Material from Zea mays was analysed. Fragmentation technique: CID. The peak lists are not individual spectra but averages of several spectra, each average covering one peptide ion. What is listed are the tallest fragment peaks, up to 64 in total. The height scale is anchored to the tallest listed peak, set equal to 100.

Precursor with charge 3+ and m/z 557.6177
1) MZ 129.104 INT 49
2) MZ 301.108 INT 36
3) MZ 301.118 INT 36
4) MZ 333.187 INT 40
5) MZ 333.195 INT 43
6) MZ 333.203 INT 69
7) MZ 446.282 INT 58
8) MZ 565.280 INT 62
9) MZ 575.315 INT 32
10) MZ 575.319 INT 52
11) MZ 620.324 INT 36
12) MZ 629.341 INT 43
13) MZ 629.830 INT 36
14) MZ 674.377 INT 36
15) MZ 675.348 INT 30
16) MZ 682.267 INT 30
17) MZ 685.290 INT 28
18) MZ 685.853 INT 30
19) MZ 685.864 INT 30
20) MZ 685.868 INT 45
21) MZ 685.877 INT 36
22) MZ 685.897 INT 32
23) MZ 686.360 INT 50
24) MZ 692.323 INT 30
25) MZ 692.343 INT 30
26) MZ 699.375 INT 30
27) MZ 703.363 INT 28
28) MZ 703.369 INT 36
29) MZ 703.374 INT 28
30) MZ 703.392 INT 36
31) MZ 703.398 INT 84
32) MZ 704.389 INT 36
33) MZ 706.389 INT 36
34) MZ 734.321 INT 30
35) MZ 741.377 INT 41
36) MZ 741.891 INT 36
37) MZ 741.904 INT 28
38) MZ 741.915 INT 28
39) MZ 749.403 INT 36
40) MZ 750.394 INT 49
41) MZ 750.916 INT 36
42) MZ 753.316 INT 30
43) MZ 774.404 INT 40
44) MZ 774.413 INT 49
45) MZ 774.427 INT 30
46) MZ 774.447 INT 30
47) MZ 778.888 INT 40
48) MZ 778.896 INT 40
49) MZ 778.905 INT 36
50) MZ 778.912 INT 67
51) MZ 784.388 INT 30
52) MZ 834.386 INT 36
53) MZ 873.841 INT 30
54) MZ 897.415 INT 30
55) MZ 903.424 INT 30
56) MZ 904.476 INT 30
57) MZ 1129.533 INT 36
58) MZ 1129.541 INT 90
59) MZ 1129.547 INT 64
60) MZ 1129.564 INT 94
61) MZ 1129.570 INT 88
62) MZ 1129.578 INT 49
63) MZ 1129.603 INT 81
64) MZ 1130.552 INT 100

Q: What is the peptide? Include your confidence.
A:
  NGEIKPEEAQEIWK, confident

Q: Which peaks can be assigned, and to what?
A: y_1-H2O at 129.104, b_3 at 301.118, y_2 at 333.195, y_3 at 446.282, y_9++ at 565.280, y_4 at 575.319, y_10-H2O++ at 620.324, y_10++ at 629.341, y_11++ at 685.868, y_5-NH3 at 686.360, y_5 at 703.374, y_12-H2O++ at 741.377, y_12-NH3++ at 741.891, y_12++ at 750.394, y_6 at 774.413, y_13++ at 778.905, b_8 at 897.415, y_9 at 1129.547

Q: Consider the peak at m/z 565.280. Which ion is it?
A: m/z 565.280 = y_9++; the last 9 residues (PEEAQEIWK), charge 2+.

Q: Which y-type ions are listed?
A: y2, y3, y4, y5, y6, y9, y10, y11, y12 and y13.

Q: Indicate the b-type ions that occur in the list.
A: b3 and b8.